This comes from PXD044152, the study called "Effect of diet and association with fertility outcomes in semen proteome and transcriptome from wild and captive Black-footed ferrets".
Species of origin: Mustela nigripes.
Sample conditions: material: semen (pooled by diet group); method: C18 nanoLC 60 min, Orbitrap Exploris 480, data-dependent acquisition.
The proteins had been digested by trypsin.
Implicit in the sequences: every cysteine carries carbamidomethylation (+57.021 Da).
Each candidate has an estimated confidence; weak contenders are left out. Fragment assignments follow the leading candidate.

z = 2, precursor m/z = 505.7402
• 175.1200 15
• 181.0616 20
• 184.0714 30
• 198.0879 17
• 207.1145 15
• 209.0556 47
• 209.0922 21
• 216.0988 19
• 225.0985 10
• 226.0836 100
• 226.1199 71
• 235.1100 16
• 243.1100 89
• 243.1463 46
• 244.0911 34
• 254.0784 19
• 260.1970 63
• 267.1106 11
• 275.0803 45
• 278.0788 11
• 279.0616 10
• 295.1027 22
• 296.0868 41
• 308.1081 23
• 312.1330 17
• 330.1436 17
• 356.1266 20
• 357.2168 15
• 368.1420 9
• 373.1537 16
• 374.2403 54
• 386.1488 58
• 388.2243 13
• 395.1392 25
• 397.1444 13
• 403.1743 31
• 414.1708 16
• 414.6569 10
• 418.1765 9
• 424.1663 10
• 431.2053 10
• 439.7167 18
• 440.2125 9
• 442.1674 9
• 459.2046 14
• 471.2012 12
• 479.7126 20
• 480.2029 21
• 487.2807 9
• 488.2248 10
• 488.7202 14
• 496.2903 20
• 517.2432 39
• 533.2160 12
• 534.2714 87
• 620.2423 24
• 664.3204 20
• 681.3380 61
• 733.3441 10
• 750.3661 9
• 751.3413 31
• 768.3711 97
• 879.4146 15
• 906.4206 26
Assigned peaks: 260.1970 = y2 +KL, 374.2403 = y3 +N, 534.2714 = y4 +C, 681.3380 = y5 +F, 768.3711 = y6 +S, 243.1100 = b2 +NQ, 330.1436 = b3 +S, 357.2168 = y3-NH3, 517.2432 = y4-NH3, 750.3661 = y6-H2O, 751.3413 = y6-NH3, 439.7167 = y7-H2O^2+, 225.0985 = b2-H2O, 226.0836 = b2-NH3, 312.1330 = b3-H2O, 198.0879 = internal-QS-H2O, 207.1145 = internal-SF-CO, 216.0988 = internal-QS, 235.1100 = internal-SF, 243.1463 = internal-NK, 275.0803 = internal-CN, 308.1081 = internal-FC, 395.1392 = internal-SFC, 403.1743 = internal-CNK
Interpretation: NQSFCNKL, probability 0.99
Modifications: only the fixed ones
Explained intensity: 55%
Bond coverage: 5 of 7
Measured neutral mass: 1009.466 Da